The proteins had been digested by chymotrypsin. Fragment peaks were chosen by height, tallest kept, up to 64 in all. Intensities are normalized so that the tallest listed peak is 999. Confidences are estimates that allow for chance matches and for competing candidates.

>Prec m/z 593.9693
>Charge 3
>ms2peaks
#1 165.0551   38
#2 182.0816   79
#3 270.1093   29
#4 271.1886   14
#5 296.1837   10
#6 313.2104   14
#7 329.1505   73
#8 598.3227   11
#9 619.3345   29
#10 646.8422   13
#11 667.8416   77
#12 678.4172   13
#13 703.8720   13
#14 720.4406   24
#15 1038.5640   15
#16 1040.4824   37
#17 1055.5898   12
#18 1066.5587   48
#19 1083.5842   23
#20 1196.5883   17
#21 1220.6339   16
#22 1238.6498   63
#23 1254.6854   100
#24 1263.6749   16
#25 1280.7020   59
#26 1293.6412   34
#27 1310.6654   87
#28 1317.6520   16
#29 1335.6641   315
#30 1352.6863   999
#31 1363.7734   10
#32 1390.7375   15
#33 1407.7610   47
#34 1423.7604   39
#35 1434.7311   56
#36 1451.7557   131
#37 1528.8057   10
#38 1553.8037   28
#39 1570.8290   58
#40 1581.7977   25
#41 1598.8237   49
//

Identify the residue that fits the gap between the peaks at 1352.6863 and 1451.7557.
A residue mass of 99.0684, that of valine (V), matches the observed gap of 99.0694.

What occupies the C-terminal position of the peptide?
That is tyrosine (Y).

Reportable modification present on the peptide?
No modification to report.

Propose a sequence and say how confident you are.
* RRPPGREAYPGDVFY, very high, 99%

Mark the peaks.
1352.6863 = b12; 1335.6641 = b12-NH3; 1451.7557 = b13; 182.0816 = y1; 667.8416 = b12-H2O 2+; 329.1505 = y2; 1570.8290 = a14; 1434.7311 = b13-NH3; 1598.8237 = b14; 1066.5587 = b9-NH3; 1423.7604 = a13; 270.1093 = internal-PGD; 619.3345 = b11 2+; 1581.7977 = b14-NH3; 720.4406 = b6; 1083.5842 = b9; 1220.6339 = b11-NH3; 313.2104 = b2; 1055.5898 = a9; 296.1837 = b2-NH3

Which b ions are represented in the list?
b2, b6, b9, b11, b12, b13 and b14.

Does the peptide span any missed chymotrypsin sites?
No cut occurred after F14, so the count is 1.

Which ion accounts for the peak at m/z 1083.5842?
m/z 1083.5842 = b9; the first 9 residues (RRPPGREAY), charge 1+.